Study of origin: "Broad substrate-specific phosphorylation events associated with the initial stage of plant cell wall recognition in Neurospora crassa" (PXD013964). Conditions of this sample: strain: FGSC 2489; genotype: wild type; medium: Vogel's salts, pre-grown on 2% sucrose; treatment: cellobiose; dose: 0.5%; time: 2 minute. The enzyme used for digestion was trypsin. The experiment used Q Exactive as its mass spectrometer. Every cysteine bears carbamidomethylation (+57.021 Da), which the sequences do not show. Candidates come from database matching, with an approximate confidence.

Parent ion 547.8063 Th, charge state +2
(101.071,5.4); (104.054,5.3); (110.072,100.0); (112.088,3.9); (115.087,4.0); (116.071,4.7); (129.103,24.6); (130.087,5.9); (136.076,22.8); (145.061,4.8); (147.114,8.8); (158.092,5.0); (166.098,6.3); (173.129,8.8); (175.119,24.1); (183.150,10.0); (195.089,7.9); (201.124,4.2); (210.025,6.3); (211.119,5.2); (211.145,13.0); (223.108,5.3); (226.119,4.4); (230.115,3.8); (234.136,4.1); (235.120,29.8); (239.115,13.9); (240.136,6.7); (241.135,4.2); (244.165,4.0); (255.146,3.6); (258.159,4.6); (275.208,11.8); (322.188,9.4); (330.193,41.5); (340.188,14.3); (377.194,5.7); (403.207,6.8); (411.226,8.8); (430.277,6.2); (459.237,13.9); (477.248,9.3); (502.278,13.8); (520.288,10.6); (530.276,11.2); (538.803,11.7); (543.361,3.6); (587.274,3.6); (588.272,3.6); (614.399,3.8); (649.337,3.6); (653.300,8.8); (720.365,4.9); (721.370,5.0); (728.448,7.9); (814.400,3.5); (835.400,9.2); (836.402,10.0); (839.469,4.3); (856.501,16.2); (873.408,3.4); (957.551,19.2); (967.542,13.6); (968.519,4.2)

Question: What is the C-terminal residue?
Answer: Arginine (R).

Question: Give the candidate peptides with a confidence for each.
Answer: HTQNALALAR (99%)

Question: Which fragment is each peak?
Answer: 101.071 = Q immonium, 110.072 = H immonium, 112.088 = R-NH3 immonium, 158.092 = y1-NH3, 175.119 = y1, 211.119 = a2, 239.115 = b2, 430.277 = y4, 538.803 = prec-H2O++, 543.361 = y5, 614.399 = y6, 728.448 = y7, 839.469 = y8-NH3, 856.501 = y8, 957.551 = y9

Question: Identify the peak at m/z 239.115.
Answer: The peak at m/z 239.115 belongs to b2, i.e. the first 2 residues (HT), charge 1+.

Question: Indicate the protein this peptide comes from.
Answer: O-acetylhomoserine aminocarboxypropyltransferase (NCU01652, Q1K4Z1), residues 297 to 306.